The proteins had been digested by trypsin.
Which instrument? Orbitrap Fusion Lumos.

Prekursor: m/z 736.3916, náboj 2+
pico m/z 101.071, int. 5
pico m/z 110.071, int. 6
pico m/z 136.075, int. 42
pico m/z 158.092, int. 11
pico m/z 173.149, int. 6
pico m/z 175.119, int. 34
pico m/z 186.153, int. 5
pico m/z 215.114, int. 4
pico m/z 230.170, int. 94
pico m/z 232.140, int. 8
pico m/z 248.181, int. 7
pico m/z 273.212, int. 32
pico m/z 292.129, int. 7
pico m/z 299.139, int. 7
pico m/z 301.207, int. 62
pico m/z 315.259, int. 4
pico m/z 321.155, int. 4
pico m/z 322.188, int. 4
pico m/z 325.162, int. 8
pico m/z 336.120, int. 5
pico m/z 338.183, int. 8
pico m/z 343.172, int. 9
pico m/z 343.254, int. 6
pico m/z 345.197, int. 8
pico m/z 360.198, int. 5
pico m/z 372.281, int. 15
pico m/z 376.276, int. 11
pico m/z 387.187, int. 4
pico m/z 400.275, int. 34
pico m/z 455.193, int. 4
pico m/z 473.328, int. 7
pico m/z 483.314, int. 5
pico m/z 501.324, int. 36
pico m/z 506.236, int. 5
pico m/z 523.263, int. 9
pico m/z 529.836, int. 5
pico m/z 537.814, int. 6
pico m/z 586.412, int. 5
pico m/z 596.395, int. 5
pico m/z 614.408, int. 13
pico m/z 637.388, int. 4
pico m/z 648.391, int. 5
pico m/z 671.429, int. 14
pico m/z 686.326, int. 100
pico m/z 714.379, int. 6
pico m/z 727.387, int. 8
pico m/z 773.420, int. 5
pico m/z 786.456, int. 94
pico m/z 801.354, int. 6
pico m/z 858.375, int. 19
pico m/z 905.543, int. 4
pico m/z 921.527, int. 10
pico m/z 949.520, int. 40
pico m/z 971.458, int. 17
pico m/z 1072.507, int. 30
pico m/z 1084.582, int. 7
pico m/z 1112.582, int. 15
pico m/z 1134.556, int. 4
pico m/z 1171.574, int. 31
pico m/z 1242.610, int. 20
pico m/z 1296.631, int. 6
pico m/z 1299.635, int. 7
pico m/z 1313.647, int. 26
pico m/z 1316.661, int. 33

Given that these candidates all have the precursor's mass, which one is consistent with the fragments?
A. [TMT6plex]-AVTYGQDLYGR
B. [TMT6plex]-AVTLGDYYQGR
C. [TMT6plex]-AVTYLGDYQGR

It is B, [TMT6plex]-AVTLGDYYQGR. The counts of b and y ions that match are 8 for A, 18 for B and 12 for C.

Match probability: 99%
Annotation:
y5 686.326
b6 786.456
tag ion 230.170
b1 301.207
imm(Y) 136.075
b7 949.520
b3 501.324
y1 175.119
b2 400.275
a1 273.212
y10 1171.574
y9 1072.507
y7 858.375
y8 971.458
a2 372.281
b8 1112.582
b5 671.429
b4 614.408
y1-NH3 158.092
a7 921.527
y3-NH3 343.172
y4 523.263
y2 232.140
parent-H2O(2+) 727.387
a3 473.328
internal YQ 292.129
a8 1084.582
y6 801.354
y4-NH3 506.236
internal GDY 336.120
y3 360.198
b3-H2O 483.314
b4-H2O 596.395
a4 586.412
imm(Q) 101.071
internal TLGD 387.187
y2-NH3 215.114
internal YYQ 455.193